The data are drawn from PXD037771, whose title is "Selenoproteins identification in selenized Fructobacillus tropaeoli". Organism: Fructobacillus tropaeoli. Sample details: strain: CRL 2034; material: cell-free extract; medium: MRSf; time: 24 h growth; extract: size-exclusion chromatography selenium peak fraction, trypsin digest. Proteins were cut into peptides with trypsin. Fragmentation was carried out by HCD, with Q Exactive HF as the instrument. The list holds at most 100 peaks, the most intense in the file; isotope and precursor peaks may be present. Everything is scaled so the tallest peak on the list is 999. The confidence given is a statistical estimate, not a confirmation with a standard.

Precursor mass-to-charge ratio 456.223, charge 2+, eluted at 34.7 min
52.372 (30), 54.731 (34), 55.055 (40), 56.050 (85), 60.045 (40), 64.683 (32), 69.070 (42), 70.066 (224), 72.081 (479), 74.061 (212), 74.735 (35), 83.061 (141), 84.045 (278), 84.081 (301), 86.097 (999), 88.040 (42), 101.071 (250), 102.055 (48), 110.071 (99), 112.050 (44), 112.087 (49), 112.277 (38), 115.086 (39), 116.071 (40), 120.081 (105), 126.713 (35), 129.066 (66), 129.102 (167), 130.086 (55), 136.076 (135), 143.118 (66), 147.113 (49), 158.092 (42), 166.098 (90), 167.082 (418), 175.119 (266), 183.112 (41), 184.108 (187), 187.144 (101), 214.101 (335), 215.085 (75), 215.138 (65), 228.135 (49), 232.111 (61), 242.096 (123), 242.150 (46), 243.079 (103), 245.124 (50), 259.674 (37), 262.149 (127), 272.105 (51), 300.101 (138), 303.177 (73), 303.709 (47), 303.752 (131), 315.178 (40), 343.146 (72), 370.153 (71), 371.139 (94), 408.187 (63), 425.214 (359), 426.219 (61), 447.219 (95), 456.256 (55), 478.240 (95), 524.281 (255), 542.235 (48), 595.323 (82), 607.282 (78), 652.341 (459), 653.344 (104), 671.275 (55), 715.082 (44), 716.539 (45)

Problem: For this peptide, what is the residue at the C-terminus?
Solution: The residue is arginine (R).

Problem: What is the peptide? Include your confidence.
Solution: QMGAVYSR, high, 99%

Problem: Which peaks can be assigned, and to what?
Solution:
imm. S 60.045
imm. V 72.081
imm. Q-NH3 84.045
a1 101.071
imm. R-NH3 112.087
imm. Y 136.076
y1-NH3 158.092
y1 175.119
internal-GAV 228.135
a2 232.111
b2-H2O 242.096
b2-NH3 243.079
y2-NH3 245.124
y2 262.149
b3-NH3 300.101
b4-H2O 370.153
b4-NH3 371.139
y3-NH3 408.187
y3 425.214
y3+i 426.219
precursor-H2O²⁺ 447.219
y4 524.281
y5 595.323
y6 652.341
y6+i 653.344

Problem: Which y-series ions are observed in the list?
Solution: y1, y2, y3, y4, y5 and y6.

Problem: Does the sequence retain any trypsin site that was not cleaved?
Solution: No, none.

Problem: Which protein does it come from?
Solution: N6-adenine-specific DNA methylase (FTRO_0011700, A0A3F3GWK4), residues 324 to 331; number of other genes with the same peptide: 1.